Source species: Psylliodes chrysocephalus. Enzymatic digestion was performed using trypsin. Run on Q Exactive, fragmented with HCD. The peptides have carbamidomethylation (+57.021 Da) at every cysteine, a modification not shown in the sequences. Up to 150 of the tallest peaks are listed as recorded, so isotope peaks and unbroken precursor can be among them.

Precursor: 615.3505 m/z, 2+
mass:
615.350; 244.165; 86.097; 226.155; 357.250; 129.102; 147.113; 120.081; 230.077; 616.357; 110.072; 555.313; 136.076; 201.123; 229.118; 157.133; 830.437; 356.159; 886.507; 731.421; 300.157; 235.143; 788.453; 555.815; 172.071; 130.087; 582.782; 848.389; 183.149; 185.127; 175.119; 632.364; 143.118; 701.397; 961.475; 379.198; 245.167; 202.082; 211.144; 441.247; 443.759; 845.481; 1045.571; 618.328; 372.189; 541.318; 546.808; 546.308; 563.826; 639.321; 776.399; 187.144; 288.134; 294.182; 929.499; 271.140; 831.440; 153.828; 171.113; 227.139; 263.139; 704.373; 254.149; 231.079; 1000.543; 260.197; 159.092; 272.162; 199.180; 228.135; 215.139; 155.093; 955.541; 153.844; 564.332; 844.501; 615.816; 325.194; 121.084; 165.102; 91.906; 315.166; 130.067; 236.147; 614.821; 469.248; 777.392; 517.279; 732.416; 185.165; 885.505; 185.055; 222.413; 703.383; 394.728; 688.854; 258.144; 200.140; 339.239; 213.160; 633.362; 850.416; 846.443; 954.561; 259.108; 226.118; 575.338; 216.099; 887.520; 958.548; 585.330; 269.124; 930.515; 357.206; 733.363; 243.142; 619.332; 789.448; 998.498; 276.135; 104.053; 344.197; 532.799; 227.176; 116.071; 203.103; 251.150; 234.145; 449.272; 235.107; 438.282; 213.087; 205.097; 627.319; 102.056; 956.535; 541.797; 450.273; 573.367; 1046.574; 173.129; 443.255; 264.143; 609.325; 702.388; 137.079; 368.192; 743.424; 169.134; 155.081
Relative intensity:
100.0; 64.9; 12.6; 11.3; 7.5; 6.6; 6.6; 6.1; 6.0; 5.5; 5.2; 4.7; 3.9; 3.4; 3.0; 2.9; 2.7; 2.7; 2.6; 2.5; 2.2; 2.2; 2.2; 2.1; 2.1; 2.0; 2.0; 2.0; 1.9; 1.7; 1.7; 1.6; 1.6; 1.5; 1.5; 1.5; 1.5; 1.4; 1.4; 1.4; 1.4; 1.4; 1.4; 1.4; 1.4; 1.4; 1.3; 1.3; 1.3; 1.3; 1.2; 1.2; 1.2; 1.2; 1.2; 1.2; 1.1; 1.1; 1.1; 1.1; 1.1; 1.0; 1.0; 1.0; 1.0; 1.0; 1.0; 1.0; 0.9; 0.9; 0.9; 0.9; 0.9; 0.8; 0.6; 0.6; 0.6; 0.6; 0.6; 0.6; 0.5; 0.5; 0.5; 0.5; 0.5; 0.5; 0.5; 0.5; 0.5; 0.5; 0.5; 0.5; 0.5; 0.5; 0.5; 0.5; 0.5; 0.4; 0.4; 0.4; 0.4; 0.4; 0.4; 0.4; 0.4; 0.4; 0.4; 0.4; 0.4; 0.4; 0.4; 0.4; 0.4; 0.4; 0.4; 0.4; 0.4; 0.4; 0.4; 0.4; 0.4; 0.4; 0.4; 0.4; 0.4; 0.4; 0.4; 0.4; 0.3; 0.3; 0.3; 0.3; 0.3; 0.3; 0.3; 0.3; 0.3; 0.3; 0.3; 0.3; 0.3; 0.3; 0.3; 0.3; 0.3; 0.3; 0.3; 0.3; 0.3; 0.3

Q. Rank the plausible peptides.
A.
- ALSNILTCPIK (99%)

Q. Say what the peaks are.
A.
L/I immonium	86.097
y1-H2O	129.102
y1-NH3	130.087
y1	147.113
a2	157.133
internal-LS-CO	173.129
internal-PI-CO	183.149
b2	185.127
internal-LT-CO	187.144
internal-IL-CO	199.180
internal-NI-CO	200.140
internal-LS	201.123
internal-SN	202.082
internal-PI	211.144
internal-LT	215.139
internal-IL	227.176
internal-NI	228.135
a3	244.165
a3 M+1	245.167
b3-H2O	254.149
y2	260.197
b3	272.162
internal-LSN	315.166
y3-H2O	339.239
y6-H2O²⁺	357.206
y3	357.250
b4-H2O	368.192
y4	517.279
precursor²⁺	615.350
y5	618.328
y5 M+1	619.332
y7	844.501
y9	1045.571
y9 M+1	1046.574

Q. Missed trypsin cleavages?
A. None present.